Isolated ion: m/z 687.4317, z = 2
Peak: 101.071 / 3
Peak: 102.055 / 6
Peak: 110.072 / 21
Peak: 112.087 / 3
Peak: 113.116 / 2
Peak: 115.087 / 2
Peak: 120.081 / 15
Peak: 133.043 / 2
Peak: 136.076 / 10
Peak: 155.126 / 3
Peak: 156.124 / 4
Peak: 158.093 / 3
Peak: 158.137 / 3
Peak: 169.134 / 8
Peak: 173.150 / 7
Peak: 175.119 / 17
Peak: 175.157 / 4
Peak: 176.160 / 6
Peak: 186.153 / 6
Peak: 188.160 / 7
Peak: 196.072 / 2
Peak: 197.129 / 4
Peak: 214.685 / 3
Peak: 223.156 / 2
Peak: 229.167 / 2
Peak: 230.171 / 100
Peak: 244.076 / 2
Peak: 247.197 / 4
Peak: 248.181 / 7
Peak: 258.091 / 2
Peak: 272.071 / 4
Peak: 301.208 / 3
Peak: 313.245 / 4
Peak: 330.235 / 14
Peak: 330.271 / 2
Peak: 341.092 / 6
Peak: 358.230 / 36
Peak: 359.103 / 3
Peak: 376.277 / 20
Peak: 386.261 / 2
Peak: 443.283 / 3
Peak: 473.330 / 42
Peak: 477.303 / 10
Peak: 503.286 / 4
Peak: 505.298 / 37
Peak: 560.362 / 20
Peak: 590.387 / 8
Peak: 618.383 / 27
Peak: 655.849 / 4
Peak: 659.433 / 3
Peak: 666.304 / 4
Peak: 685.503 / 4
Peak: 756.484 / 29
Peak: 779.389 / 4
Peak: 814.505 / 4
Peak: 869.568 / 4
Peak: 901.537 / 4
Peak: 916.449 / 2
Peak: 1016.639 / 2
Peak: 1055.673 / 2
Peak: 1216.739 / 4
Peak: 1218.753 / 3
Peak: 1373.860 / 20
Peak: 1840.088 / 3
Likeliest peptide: (tmt)-QFLPVSPK(tmt)
Match confidence: high
Intensity explained: 69%
Identified fragments:
Imm-Q: 101.071
Imm-F: 120.081
int(PV-CO): 169.134
int(PV): 197.129
intact tag: 230.171
a1: 330.235
b1: 358.230
y1: 376.277
y2: 473.330
a2: 477.303
b2: 505.298
y3: 560.362
a3: 590.387
b3: 618.383
y4: 659.433
y5: 756.484
b5: 814.505
y6: 869.568
b6: 901.537
y7: 1016.639
p: 1373.860

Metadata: The biological material was derived from Homo sapiens. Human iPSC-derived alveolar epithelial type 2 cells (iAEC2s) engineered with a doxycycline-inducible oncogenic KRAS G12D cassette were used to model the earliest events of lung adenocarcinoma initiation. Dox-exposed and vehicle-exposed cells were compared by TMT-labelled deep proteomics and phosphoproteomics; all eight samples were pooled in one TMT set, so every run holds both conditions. Experimental condition: strain: iPSC line with NKX2-1 GFP and SFTPC tdTomato reporters; material: iPSC-derived alveolar epithelial type 2 cells; genotype: doxycycline-inducible KRAS G12D in AAVS1; extract: whole proteome; tmt mix: doxycycline vs vehicle. Digestion was done with trypsin. Instrument for these spectra: Q Exactive HF-X. The software merged each recognised isotope cluster into one peak at charge 1.